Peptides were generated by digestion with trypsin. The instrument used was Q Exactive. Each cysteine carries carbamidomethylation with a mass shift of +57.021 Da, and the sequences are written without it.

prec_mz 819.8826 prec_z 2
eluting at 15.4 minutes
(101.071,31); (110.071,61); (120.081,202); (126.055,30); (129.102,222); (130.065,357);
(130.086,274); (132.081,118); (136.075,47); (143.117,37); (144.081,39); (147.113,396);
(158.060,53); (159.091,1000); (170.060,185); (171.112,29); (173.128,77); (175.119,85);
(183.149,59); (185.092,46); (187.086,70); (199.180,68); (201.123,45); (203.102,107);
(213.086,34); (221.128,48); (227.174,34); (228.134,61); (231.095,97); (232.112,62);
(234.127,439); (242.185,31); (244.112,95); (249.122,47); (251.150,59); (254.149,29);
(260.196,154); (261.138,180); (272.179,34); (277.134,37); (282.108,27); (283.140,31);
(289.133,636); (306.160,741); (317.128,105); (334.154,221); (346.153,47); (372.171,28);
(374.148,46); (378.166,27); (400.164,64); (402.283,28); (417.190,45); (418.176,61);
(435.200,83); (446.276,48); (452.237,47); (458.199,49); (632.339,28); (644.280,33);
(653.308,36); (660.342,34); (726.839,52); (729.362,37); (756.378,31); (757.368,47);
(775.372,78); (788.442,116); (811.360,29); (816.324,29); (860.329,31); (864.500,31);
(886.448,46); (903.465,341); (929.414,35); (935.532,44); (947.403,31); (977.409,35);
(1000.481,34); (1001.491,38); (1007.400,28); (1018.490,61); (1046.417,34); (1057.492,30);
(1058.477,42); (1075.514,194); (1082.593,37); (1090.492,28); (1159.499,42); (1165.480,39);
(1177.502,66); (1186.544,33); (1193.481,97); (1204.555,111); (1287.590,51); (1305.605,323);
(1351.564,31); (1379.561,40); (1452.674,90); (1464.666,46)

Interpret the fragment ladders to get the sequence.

Neutral precursor mass: 1637.751 Da, from m/z 819.8826 at charge 2+.

y ladder as read from the C-terminus, with water plus a proton (19.018) as the base:
y1 147.113: +128.095 = K
y2 260.196: +113.083 = L/I
y3 446.276: +186.080 = W
y? 632.339: +186.063 = a gap (could be W, or A + D, or E + G, in either order)
y? 788.442: +156.103 = R
y? 903.465: +115.023 = D
y? 1018.490: +115.025 = possibly D
y? 1075.514: +57.024 = G
y? 1204.555: +129.041 = E
y? 1305.605: +101.050 = T
y? 1452.674: +147.069 = F
End of the y ladder to MH+: 186.08 = W

Stepping through the b ions from the N-terminus, beginning from a proton (1.007):
b2 334.154: +333.147 = a gap (could be F + W, in either order)
b3 435.200: +101.046 = T
b? 1193.481: +758.281 = an unread stretch
b? 1379.561: +186.080 = W
Whole peptide (MH+, less water) minus the last b ion: 241.19 = a gap (could be K + L/I, in either order)

From these steps alone: WFTEG[115.025 Da]DR[186.063 Da]WLK. L stands for leucine or isoleucine, which have the same mass.

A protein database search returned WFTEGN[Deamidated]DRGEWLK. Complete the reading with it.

N[Deamidated] accounts for the 115.025 gap (calc. 115.027).
GE accounts for the 186.063 gap (calc. 186.064).
Peptide mass: 1637.747 Da (calculated).

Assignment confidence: 99%
Fragment ions: 159.091 is imm. W, 306.160 is a(2), 147.113 is y(1), 903.465 is y(7), 1305.605 is y(11), 130.086 is y(1)-NH3, 129.102 is y(1)-H2O, 334.154 is b(2), 120.081 is imm. F, 1075.514 is y(9), 260.196 is y(2), 788.442 is y(6), 1204.555 is y(10), 203.102 is TE-CO internal, 231.095 is TE internal, 1193.481 is b(10), 1452.674 is y(12), 435.200 is b(3), 1018.490 is y(8), 726.839 is y(12)++, 1287.590 is y(11)-H2O, 458.199 is DRGE internal, 446.276 is y(3), 221.128 is FT-CO internal, 452.237 is y(7)++, 249.122 is FT internal, 886.448 is y(7)-NH3, 417.190 is b(3)-H2O, 1379.561 is b(11), 1165.480 is a(10), 1001.491 is y(8)-H2O M+1, 653.308 is y(11)++, 213.086 is TE-H2O internal, 1000.481 is y(8)-H2O, 1186.544 is y(10)-H2O, 242.185 is y(2)-H2O, 1351.564 is a(11), 811.360 is prec-NH3++, 632.339 is y(5), 378.166 is FTE internal